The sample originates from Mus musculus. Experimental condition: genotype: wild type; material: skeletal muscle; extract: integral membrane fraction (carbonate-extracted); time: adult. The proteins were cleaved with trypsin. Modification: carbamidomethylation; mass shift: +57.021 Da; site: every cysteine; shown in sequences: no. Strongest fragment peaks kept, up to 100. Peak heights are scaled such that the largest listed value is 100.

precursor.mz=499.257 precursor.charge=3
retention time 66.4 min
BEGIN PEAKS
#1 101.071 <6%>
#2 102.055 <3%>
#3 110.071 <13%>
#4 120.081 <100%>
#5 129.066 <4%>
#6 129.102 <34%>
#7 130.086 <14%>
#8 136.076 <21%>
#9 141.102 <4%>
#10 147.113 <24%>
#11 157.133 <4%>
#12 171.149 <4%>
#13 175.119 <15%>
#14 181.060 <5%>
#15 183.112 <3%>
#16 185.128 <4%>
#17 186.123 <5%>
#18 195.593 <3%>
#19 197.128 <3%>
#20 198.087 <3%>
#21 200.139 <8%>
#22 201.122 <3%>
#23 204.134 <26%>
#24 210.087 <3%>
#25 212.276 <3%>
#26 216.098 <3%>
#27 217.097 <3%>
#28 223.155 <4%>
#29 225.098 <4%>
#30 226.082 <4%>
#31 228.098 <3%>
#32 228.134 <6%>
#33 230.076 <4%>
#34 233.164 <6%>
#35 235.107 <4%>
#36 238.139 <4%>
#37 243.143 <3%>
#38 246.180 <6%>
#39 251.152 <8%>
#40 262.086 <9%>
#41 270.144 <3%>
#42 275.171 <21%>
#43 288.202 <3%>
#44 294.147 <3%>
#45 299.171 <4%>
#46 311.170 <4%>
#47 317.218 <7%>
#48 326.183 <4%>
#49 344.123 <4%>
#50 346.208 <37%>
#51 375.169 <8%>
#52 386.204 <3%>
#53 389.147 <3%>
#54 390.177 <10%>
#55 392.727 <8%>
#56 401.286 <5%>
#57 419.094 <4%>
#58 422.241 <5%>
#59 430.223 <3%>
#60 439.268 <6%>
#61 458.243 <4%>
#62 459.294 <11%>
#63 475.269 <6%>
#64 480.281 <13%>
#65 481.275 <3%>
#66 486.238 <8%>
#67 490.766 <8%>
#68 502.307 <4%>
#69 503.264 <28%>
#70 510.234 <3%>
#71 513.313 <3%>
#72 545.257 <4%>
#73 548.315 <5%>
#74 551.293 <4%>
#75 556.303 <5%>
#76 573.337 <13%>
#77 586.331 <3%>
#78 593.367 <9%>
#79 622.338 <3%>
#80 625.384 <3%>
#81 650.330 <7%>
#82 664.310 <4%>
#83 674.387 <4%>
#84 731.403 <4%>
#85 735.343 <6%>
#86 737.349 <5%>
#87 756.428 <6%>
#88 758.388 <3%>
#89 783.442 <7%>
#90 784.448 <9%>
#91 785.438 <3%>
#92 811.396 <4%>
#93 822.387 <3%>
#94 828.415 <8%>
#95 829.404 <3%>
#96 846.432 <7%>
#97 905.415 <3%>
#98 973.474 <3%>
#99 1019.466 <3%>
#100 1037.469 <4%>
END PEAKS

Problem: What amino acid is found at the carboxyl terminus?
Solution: The residue is lysine (K).

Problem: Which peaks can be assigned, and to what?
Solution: {"y1": 147.113, "y2": 204.134, "y3": 275.171, "y4": 346.208, "y5": 459.294, "y6": 573.337, "y7": 674.387, "y8": 731.403, "y9": 846.432, "b2": 243.143, "b3": 390.177, "b3++": 195.593, "b4": 503.264, "b5": 650.330, "b7": 822.387, "b9": 1037.469, "y1-H2O": 129.102, "y1-NH3": 130.086, "y2-H2O": 186.123, "y6-NH3": 556.303, "y9-H2O": 828.415, "y9-NH3": 829.404, "b3-CH4SO": 326.183, "b4-CH4SO": 439.268, "b4-NH3": 486.238, "b5-CH4SO": 586.331, "b7-CH4SO": 758.388, "b8-H2O": 905.415, "b9-CH4SO": 973.474, "b9-H2O": 1019.466, "b9-H2O++": 510.234, "a4": 475.269, "a5": 622.338, "internal-AG-CO": 101.071, "internal-AG": 129.066, "internal-IA-CO": 157.133, "internal-IA": 185.128, "internal-TN-H2O": 198.087, "internal-NI-CO": 200.139, "internal-TN": 216.098, "internal-NI": 228.134, "internal-NM(ox)": 262.086, "internal-NIA": 299.171, "internal-NM(ox)L": 375.169, "internal-GTNI": 386.204, "imm F": 120.081}

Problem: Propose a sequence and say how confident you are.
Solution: KNM(ox)LFS(fo)GTNIAAGK
P(correct): 90%
Other contenders: none

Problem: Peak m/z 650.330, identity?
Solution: m/z 650.330 = b5; the first 5 residues (KNMLF), charge 1+.